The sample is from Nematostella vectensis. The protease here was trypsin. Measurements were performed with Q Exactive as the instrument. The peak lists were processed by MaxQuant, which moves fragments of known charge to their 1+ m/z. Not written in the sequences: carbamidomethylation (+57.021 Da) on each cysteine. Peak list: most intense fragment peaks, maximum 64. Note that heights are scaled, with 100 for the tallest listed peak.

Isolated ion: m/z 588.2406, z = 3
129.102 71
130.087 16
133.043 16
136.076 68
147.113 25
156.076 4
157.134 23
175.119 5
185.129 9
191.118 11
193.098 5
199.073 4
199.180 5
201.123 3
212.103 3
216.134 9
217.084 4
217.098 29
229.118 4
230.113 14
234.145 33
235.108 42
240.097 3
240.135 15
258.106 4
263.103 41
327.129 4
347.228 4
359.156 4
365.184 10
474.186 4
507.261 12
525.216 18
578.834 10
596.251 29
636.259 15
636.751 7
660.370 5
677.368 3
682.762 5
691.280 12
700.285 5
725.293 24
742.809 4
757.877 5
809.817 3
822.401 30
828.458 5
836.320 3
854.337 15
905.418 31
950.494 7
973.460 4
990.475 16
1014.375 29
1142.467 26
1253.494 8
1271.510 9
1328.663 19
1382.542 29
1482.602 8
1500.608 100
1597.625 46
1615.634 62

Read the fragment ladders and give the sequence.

The precursor has m/z 588.2406 and charge 3+, which gives a neutral mass of 1761.700 Da.

The y series goes from the C-terminus, and its starting value is water plus a proton (19.018):
y1 147.113: +128.095 = K
y2 234.145: +87.032 = S
y3 365.184: +131.039 = M
y4 525.216: +160.032 = C(+57.02)
y5 596.251: +71.035 = A
y6 725.293: +129.042 = E
y7 854.337: +129.044 = E
y8 1014.375: +160.038 = C(+57.02)
y9 1142.467: +128.092 = K
y10 1271.510: +129.043 = E
y12 1500.608: +229.098 = tentatively Q + T, order unknown
y13 1615.634: +115.026 = D
From the final y ion to the whole peptide (MH+): 147.07 = F

What the steps support is FD[229.098 Da]EKCEEACMSK; they leave the rest open.

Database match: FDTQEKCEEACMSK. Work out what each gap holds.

TQ accounts for the 229.098 gap (calc. 229.106).
The peptide's calculated mass is 1761.701 Da.

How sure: 0.99
Ions assigned: {"129.102": "y(1)-18", "130.087": "y(1)-17", "133.043": "immonium C(cam)", "147.113": "y(1)", "199.073": "int(DT-18)", "212.103": "int(TQ-18)", "216.134": "y(2)-18", "217.084": "int(DT)", "230.113": "int(TQ)", "234.145": "y(2)", "235.108": "a(2)", "263.103": "b(2)", "359.156": "int(TQE)", "365.184": "y(3)", "474.186": "int(DTQE)", "525.216": "y(4)", "596.251": "y(5)", "636.259": "y(10)^2", "691.280": "y(11)-18^2", "700.285": "y(11)^2", "725.293": "y(6)", "836.320": "y(7)-18", "854.337": "y(7)", "1014.375": "y(8)", "1142.467": "y(9)", "1253.494": "y(10)-18", "1271.510": "y(10)", "1382.542": "y(11)-17", "1482.602": "y(12)-18", "1500.608": "y(12)", "1597.625": "y(13)-18", "1615.634": "y(13)"}